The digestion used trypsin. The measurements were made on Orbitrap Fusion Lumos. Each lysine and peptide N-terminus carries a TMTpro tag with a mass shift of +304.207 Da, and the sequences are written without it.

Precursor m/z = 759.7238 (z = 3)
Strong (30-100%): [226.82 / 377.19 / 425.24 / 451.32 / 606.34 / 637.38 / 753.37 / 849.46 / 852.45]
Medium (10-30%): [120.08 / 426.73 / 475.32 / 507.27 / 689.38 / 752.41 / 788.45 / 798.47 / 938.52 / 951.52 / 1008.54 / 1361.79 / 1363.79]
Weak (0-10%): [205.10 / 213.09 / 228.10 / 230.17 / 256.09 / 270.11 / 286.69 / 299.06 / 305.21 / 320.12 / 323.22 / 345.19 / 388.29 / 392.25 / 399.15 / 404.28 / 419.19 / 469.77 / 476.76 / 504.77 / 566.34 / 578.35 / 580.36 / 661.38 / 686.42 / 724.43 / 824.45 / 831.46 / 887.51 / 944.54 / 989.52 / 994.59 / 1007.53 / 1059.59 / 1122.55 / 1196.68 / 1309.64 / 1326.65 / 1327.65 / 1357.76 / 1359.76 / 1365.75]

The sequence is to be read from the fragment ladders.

Given a precursor m/z of 759.7238 and a charge of 3+, the neutral mass equals 2276.150 Da.

y ions, from the C-terminus, starting at water plus a proton (19.018):
y1 451.32: +432.30 = K(+304.21)
y2 580.36: +129.04 = E
y3 637.38: +57.02 = G
y4 752.41: +115.03 = D
y5 849.46: +97.05 = P
y7 1007.53: +158.07 = tentatively A + S, or G + T, order unknown
y8 1122.55: +115.02 = D
y10 1326.65: +204.10 = tentatively F + G, order unknown
Last y ion to whole peptide (MH+): 950.51 = an open gap

b ladder as read from the N-terminus, with a proton (1.007) as the base:
b1 392.25: +391.24 = S with the terminal +304.21
b2 507.27: +115.02 = D
b3 606.34: +99.07 = V
b4 753.37: +147.03 = M(+15.99)
b5 852.45: +99.08 = V
b6 951.52: +99.07 = V
b7 1008.54: +57.02 = G
b 1327.65: +319.11 = an open gap

Across the two ladders, b 1008.54 to the complement of y 1122.55: 147.07 = F
Across the two ladders, b 1327.65 to the complement of y 1007.53: 57.02 = G
Across the two ladders, b 1327.65 to the complement of y 849.46: 101.05 = T

The assignment is SDVM[Oxidation]VVGFDGTPDGEK, and calculation gives its mass as 2276.149 Da.

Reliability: near certain, 99%
Marked peaks: 451.32 -> y1 | 580.36 -> y2 | 637.38 -> y3 | 752.41 -> y4 | 849.46 -> y5 | 425.24 -> y5++ | 1007.53 -> y7 | 1122.55 -> y8 | 1326.65 -> y10 | 392.25 -> b1 | 507.27 -> b2 | 606.34 -> b3 | 753.37 -> b4 | 852.45 -> b5 | 951.52 -> b6 | 1008.54 -> b7 | 1327.65 -> b10 | 831.46 -> y5-H2O | 989.52 -> y7-H2O | 689.38 -> b4-CH4SO | 788.45 -> b5-CH4SO | 887.51 -> b6-CH4SO | 944.54 -> b7-CH4SO | 1309.64 -> b10-H2O | 578.35 -> a3 | 824.45 -> a5 | 205.10 -> internal GF | 213.09 -> internal PD | 270.11 -> internal PDG | 320.12 -> internal GFD | 399.15 -> internal PDGE | 419.19 -> internal VGFD | 120.08 -> imm F | 305.21 -> tag ion